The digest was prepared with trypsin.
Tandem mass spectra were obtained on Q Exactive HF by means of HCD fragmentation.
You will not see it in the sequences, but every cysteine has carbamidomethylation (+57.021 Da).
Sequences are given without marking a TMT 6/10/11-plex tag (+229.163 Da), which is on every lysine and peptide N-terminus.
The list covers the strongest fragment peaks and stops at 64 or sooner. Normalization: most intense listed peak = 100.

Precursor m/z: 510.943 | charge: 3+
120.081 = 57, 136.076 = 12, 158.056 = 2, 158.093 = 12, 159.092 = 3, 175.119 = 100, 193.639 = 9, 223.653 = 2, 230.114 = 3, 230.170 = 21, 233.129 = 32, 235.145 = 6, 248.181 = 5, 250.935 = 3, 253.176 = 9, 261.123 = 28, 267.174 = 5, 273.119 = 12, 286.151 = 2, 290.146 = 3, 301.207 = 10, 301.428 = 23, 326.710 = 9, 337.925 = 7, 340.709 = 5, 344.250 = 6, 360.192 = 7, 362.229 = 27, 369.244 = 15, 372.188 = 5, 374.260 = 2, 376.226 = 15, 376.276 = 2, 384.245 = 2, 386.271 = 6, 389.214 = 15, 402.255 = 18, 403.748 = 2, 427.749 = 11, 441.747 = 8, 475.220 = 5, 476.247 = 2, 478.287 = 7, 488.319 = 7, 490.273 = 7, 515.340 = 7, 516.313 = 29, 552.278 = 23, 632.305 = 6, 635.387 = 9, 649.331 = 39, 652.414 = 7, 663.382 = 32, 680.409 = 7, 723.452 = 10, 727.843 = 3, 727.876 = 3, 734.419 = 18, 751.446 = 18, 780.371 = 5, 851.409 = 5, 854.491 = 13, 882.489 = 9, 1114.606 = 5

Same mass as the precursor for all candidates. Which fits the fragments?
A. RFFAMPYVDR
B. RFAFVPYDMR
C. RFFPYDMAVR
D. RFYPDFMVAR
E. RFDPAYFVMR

Best fit: A
Matched ions (b and y): 17 for A, 7 for B, 7 for C, 4 for D and 5 for E.

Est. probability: 0.99
Explained peaks:
- 175.119: y1
- 290.146: y2
- 389.214: y3
- 552.278: y4
- 649.331: y5
- 780.371: y6
- 851.409: y7
- 386.271: b1
- 193.639: b1^2
- 267.174: b2^2
- 680.409: b3
- 340.709: b3^2
- 751.446: b4
- 376.226: b4^2
- 882.489: b5
- 441.747: b5^2
- 490.273: b6^2
- 158.093: y1-NH3
- 273.119: y2-NH3
- 372.188: y3-NH3
- 632.305: y5-NH3
- 516.313: b2-NH3
- 663.382: b3-NH3
- 734.419: b4-NH3
- 652.414: a3
- 723.452: a4
- 854.491: a5
- 233.129: int PY-CO
- 261.123: int PY
- 360.192: int PYV
- 475.220: int PYVD
- 120.081: imm. F
- 136.076: imm. Y
- 230.170: tag ion